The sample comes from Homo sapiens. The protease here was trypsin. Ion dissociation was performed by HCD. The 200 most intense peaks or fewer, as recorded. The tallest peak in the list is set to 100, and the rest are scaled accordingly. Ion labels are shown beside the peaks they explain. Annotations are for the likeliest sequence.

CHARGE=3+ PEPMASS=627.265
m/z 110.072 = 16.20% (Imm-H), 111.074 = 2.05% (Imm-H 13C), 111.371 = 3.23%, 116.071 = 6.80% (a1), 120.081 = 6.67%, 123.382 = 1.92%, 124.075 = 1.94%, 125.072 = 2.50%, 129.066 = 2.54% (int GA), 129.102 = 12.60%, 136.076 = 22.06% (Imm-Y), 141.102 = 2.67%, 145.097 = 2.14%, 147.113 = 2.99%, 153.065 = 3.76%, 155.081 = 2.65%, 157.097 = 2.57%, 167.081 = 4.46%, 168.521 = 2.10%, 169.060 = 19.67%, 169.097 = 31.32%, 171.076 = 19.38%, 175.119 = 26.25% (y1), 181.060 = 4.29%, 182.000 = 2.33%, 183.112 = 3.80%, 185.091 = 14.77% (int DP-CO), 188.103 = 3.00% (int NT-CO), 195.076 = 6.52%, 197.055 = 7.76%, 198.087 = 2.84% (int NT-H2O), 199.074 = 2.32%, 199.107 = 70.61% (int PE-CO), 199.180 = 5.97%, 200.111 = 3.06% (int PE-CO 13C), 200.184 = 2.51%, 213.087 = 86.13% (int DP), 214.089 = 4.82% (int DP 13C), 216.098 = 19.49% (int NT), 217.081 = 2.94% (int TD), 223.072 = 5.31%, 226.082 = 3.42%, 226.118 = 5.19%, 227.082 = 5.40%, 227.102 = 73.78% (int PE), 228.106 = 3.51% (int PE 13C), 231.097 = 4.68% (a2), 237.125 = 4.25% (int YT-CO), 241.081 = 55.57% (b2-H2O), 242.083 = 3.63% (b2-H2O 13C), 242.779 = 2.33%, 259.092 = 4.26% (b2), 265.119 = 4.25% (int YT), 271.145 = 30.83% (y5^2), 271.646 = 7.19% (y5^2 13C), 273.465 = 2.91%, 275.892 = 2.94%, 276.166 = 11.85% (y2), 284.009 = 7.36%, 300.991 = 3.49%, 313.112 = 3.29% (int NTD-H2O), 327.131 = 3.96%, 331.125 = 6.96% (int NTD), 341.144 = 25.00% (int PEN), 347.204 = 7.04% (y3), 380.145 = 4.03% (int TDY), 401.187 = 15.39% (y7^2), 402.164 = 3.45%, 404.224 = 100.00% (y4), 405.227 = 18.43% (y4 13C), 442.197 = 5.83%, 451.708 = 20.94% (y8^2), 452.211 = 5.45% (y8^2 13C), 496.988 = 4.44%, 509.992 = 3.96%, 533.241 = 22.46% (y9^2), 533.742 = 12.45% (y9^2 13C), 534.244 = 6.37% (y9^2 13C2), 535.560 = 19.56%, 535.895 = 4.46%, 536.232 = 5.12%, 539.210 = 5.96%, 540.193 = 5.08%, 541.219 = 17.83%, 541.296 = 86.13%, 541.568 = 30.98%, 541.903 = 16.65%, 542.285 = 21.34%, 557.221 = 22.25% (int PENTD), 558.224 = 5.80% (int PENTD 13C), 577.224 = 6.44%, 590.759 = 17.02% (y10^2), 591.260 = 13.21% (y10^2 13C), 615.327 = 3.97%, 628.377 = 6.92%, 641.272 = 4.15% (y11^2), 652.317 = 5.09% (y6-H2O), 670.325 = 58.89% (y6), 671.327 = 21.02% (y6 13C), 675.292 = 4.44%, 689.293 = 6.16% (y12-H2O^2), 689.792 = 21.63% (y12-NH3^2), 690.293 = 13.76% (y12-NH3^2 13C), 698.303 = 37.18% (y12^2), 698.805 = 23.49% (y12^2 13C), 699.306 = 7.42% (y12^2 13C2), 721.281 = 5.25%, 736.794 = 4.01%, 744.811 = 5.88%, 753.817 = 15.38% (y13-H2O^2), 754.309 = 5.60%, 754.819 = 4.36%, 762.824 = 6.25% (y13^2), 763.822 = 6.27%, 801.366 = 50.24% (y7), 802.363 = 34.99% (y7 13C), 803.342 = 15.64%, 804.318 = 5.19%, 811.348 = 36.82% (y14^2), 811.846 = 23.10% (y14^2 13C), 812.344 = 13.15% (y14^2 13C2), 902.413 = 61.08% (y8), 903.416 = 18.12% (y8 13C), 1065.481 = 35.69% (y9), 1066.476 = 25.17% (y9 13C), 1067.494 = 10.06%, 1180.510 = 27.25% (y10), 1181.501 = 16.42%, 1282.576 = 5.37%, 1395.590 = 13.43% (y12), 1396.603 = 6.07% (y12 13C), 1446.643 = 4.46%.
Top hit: (+42.01)-TDPENTDYTMEHGATR, 0.99
Formula: C76H114N22O32S | Intensity explained: 72% | Bond coverage: 14 of 15 | Observed mass: 1878.773 Da | Order taken from the database: T1-D2